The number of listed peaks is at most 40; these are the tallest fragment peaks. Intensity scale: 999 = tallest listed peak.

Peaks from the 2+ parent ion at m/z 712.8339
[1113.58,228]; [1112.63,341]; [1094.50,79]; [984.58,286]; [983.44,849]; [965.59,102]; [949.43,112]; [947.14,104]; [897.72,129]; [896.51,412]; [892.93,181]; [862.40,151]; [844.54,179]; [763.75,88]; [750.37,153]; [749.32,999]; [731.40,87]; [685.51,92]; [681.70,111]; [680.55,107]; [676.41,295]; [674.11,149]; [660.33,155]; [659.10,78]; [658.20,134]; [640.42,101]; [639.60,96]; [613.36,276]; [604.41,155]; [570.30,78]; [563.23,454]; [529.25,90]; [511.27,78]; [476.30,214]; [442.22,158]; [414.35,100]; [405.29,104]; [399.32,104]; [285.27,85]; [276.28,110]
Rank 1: GAALESFGESAETR 99%
PTMs: none; Molecular formula: C59H93N17O24; Precursor mass error: -3.3 ppm; Intensity explained: 72%; Bond coverage: 9 of 13; Stretches of unproven order: G1-A3, G8-E9, T13-R14
Matched peaks: 749.32 -> y7 | 983.44 -> y9 | 563.23 -> y5 | 896.51 -> y8 | 1112.63 -> y10 | 676.41 -> b7 | 984.58 -> y9 13C | 613.36 -> y11++ | 1113.58 -> y10 13C | 476.30 -> y4 | 442.22 -> b5 | 604.41 -> y11-H2O++ | 750.37 -> y7 13C | 862.40 -> b9 | 949.43 -> b10 | 276.28 -> y2 | 405.29 -> y3 | 529.25 -> b6 | 285.27 -> a4 | 1094.50 -> y10-H2O | 511.27 -> b6-H2O

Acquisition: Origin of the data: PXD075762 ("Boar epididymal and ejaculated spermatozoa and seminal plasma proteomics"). Taxonomy: Sus scrofa domesticus. Sample details: strain: Pietrain; material: ejaculated spermatozoa; health: mature fertile; fraction: gel band 3; extract: SDS extraction, SDS-PAGE in-gel tryptic digest. The digestion used trypsin. Precursors were fragmented using CID; instrument: LTQ Orbitrap Velos. Expect fragment mass errors of up to 0.5 m/z.